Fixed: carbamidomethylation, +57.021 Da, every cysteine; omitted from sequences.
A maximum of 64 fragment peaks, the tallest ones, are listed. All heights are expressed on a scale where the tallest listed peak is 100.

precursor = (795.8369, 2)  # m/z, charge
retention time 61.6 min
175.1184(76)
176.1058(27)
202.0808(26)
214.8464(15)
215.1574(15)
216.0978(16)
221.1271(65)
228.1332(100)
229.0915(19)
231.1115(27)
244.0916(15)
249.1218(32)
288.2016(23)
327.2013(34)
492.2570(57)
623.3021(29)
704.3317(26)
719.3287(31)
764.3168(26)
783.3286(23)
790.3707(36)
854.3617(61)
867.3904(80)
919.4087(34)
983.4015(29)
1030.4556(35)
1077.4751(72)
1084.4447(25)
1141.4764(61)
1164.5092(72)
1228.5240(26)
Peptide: FTNSGTEACMGM(ox)IR
Chance of being right: 50%
Not ruled out: FTNSGTEACMGM(ox)LR (50%)
Measured neutral mass: 1589.659 Da
Annotation (first sequence):
m/z 175.1184: y1
m/z 202.0808: int(NS)
m/z 216.0978: int(TN)
m/z 221.1271: a2
m/z 231.1115: b2-H2O
m/z 249.1218: b2
m/z 288.2016: y2
m/z 492.2570: y4
m/z 623.3021: y5
m/z 719.3287: y6-CH4SO
m/z 783.3286: y6
m/z 790.3707: y7-CH4SO
m/z 854.3617: y7
m/z 919.4087: y8-CH4SO
m/z 983.4015: y8
m/z 1077.4751: y10-CH4SO
m/z 1084.4447: y9
m/z 1141.4764: y10
m/z 1164.5092: y11-CH4SO

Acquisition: The protease here was trypsin. Note that the instrument was Q Exactive.